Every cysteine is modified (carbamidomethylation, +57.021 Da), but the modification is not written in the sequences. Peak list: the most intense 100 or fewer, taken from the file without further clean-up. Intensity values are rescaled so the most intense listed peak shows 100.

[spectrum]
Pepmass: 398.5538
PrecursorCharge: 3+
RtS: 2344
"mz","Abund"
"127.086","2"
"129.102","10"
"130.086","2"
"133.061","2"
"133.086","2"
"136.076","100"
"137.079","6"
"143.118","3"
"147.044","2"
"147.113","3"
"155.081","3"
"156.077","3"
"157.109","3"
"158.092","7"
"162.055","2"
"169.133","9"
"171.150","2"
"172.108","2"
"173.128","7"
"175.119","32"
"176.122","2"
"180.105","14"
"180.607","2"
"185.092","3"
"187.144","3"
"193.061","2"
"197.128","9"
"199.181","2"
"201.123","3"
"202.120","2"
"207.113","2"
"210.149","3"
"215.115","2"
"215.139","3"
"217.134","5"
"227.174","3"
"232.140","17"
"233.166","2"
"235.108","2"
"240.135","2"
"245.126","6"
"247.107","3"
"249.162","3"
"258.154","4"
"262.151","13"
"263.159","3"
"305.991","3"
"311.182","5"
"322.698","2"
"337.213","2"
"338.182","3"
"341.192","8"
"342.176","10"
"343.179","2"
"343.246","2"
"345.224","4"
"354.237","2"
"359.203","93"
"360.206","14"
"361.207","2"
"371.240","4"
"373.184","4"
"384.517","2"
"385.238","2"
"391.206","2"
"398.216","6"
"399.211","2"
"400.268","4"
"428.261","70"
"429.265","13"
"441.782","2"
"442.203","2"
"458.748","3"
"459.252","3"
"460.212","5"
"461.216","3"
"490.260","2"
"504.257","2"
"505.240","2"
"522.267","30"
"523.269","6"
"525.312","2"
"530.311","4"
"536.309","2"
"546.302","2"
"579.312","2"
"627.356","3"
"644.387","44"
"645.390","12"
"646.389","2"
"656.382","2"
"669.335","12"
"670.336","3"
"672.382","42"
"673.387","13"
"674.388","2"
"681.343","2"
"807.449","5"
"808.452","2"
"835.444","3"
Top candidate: RTLGPFYPSR
Confidence: high, 99%
Other contenders: none
Chemical formula: C55H84N16O14
Precursor mass error: +3.6 ppm
Protein match: Alpha-crystallin A chain (CRYAA, P02489)
Location: 12-21
Precursor neutral mass: 1192.640 Da
Residues the ladder does not order: R1-T2
Peak identities: 136.08 Y immonium, 359.20 y3, 428.26 b4, 644.39 a6, 672.38 b6, 175.12 y1, 522.27 y4, 180.11 y3²⁺, 360.21 y3+i, 673.39 b6+i, 429.27 b4+i, 262.15 y2, 645.39 a6+i, 669.34 y5, 342.18 y3-NH3, 197.13 TL-H2O internal, 341.19 y3-H2O, 158.09 y1-NH3, 523.27 y4+i, 245.13 y2-NH3, 137.08 Y immonium+i, 807.45 a7, 400.27 a4, 371.24 b3, 258.15 b2, 187.14 TL-CO internal, 670.34 y5+i, 185.09 PS internal, 263.16 b5²⁺, 157.11 y1-H2O, 835.44 b7, 215.14 TL internal, 155.08 GP internal, 525.31 b5, 180.61 y3²⁺+i, 343.25 a3, 127.09 GP-CO internal, 505.24 y4-NH3, 361.21 y3+2i, 808.45 a7+i, 646.39 a6+2i, 343.18 y3-NH3+i, 504.26 y4-H2O, 674.39 b6+2i, 176.12 y1+i

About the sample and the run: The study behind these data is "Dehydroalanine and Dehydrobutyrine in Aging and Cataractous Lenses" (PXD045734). Sample from Homo sapiens. Experimental condition: material: lens fiber cells; extract: urea-insoluble fraction; lens region: inner nucleus. The protease used was trypsin. MS/MS on Q Exactive, fragmentation by HCD.